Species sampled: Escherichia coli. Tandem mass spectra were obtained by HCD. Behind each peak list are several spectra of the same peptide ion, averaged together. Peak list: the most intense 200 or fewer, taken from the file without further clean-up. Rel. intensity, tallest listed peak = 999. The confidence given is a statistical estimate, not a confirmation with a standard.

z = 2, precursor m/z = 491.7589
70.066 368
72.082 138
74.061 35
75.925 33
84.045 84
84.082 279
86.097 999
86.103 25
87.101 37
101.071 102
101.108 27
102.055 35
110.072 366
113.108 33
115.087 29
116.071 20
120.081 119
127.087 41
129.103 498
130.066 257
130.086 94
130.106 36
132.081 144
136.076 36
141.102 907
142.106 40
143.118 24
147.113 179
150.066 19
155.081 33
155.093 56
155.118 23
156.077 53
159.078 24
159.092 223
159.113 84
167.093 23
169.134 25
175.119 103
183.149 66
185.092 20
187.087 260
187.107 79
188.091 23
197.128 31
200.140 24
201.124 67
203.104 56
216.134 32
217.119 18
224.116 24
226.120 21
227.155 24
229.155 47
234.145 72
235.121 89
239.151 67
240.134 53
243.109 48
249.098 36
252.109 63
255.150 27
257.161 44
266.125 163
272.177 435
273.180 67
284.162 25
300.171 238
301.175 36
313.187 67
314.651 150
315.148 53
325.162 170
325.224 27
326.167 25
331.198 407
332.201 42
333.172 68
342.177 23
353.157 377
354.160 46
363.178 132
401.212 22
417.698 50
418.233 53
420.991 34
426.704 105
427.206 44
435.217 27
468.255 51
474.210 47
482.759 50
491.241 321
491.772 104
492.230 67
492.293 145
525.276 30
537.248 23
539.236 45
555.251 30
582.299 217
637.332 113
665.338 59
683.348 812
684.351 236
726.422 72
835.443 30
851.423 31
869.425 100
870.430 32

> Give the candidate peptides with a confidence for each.
LWTGGHPSK [high]

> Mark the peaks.
70.07 P immonium; 74.06 T immonium; 84.08 K-NH3 immonium; 86.10 L/I immonium; 87.10 L/I immonium 13C; 101.11 K immonium; 110.07 H immonium; 129.10 y1-H2O; 130.09 y1-NH3; 130.11 y1-H2O 13C; 147.11 y1; 159.08 TG internal; 159.09 W immonium; 185.09 PS internal; 216.13 y2-H2O; 217.12 y2-NH3; 226.12 y4-NH3²⁺; 234.15 y2; 235.12 HP internal; 252.11 GGH internal; 272.18 a2; 273.18 a2 13C; 300.17 b2; 301.18 b2 13C; 313.19 y3-H2O; 331.20 y3; 332.20 y3 13C; 333.17 y7-H2O²⁺; 342.18 y7²⁺; 353.16 TGGH internal; 354.16 TGGH internal 13C; 426.70 y8-NH3²⁺; 427.21 y8-NH3²⁺ 13C; 435.22 y8²⁺; 468.26 y4; 482.76 p-H2O²⁺; 525.28 y5; 582.30 y6; 665.34 y7-H2O; 683.35 y7; 684.35 y7 13C; 851.42 y8-H2O; 869.43 y8; 870.43 y8 13C

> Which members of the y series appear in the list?
y1, y2, y3, y4, y5, y6, y7 and y8.